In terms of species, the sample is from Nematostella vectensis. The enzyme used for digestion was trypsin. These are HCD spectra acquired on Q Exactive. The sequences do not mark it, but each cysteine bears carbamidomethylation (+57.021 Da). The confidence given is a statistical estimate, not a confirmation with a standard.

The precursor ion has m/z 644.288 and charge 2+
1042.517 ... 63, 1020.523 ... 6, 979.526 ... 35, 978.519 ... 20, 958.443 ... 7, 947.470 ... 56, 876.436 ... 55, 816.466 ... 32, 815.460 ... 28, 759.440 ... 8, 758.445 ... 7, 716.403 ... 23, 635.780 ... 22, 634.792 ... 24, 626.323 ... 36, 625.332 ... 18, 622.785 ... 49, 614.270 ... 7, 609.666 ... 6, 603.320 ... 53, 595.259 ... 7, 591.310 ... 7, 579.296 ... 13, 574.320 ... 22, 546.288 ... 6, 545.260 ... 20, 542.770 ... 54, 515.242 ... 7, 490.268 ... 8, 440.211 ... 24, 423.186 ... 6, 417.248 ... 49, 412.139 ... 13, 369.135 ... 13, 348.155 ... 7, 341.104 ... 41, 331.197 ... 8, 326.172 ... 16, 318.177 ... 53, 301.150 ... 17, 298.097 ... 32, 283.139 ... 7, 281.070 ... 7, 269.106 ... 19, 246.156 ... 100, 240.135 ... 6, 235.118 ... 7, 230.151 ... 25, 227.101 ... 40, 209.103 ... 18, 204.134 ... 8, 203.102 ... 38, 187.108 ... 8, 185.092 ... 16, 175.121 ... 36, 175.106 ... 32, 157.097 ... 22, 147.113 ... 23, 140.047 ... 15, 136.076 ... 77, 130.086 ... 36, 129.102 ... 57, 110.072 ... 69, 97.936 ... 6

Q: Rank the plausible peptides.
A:
1. (+43.01)-CHACIGGTNVR | strong, 90%

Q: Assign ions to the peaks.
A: imm H = 110.07, y1+ = 175.12, b2+ = 341.10, int. HAC = 369.14, b3+ = 412.14, y10++ = 542.77, y6+ = 603.32, p-NH3++ = 635.78, y7+ = 716.40, y8+ = 876.44, y9+ = 947.47

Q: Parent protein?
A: RNA helicase (NEMVEDRAFT_v1g236625, A7RTJ5), residues 138 to 148.

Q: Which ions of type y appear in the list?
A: y1, y6, y7, y8, y9 and y10.

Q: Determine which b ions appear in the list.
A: b2 and b3.

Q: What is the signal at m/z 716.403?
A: What appears at m/z 716.403 is y7+, namely the last 7 residues (IGGTNVR), charge 1+.